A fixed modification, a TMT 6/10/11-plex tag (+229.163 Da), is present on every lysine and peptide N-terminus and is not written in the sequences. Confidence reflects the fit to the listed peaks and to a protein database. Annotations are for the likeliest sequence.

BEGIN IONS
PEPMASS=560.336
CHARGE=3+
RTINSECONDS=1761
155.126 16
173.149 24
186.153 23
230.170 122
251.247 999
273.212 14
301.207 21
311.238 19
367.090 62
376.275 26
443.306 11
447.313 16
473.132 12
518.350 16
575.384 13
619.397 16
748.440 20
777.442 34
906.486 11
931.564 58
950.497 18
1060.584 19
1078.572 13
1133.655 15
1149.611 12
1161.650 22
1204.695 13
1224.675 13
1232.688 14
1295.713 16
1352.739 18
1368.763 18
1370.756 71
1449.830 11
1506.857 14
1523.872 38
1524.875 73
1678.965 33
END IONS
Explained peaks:
* 376.275 = y1 +K
* 447.313 = y2 +A
* 518.350 = y3 +A
* 619.397 = y4 +T
* 748.440 = y5 +E
* 950.497 = y7 +SD
* 301.207 = b1 +A
* 931.564 = b5
* 1161.650 = b7 +ET
* 1232.688 = b8 +A
* 273.212 = a1
* 1133.655 = a7
* 1204.695 = a8
* 230.170 = cleaved tag
Candidate peptides:
- AAKSDETAAK - 90%
PTMs: only the fixed ones
Formula: C64[13C]12H130N15[15N]3O23
Bond coverage: 7 of 9
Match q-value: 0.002
Protein: Heat shock protein beta-1 (HSPB1, P04792)
Species: Homo sapiens

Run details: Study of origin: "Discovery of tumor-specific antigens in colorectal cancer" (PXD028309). Biological source: Homo sapiens. Conditions of this sample: material: colon tissue (tumor and matched normal adjacent tissue); clinical group: colorectal cancer patient; extract: MHC class I immunoprecipitation (W6/32); tmt channels: normal adjacent tissue (126) and tumor (127N). The proteins had been digested by trypsin. Instrument = Orbitrap Exploris 480.